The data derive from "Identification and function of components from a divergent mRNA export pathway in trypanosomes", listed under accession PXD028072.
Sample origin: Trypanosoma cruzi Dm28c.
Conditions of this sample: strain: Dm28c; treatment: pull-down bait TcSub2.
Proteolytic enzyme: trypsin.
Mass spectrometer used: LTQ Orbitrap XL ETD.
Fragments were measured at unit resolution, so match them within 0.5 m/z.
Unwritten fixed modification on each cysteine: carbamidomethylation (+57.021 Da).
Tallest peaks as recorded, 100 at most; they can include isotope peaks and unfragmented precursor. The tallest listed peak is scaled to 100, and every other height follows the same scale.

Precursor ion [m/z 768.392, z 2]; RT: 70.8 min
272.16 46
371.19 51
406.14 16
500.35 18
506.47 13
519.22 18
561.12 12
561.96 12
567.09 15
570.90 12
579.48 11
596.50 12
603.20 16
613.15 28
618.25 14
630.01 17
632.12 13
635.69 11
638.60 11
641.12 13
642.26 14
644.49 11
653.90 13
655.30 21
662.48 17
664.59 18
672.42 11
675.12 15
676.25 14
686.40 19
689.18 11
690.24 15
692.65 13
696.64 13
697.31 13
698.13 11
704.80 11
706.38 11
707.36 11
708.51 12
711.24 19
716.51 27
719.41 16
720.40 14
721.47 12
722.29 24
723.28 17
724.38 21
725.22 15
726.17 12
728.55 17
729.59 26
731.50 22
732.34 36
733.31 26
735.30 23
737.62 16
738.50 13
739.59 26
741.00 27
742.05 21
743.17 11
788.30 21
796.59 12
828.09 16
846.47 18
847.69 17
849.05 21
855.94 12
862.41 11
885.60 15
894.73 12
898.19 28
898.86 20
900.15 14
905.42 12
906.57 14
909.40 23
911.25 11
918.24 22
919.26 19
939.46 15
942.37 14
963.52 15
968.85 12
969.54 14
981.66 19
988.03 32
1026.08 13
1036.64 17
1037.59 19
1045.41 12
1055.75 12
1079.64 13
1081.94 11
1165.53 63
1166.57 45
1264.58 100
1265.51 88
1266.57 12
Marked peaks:
y2 +PR 272.16
y3 +V 371.19
b3 +(+27.99)-VDY 406.14
b4 +I 519.22
b5 +V 618.25
b10 1165.53
b11 +V 1264.58
y4 or y9-H2O^2 500.35
b10 iso1 1166.57
b11 iso1 1265.51
Peptide matches:
1. (+27.99)-VDYIVGTM(+15.99)IEVPR	fairly confident
Mods: formylation on the N-terminus and oxidation on M8 | Formula: C68H110N16O22S | Calculated monoisotopic mass: 1534.7701 Da | Share of listed intensity explained: 24% | Backbone bonds with an ion: 5 of 12 | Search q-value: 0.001 | From protein: pyruvate, phosphate dikinase (TCDM_00696, V5BBD4) | Location: 761-773 | Taxon: Trypanosoma cruzi | Order not fixed by the main ion series: V1-Y3, G6-E10, P12-R13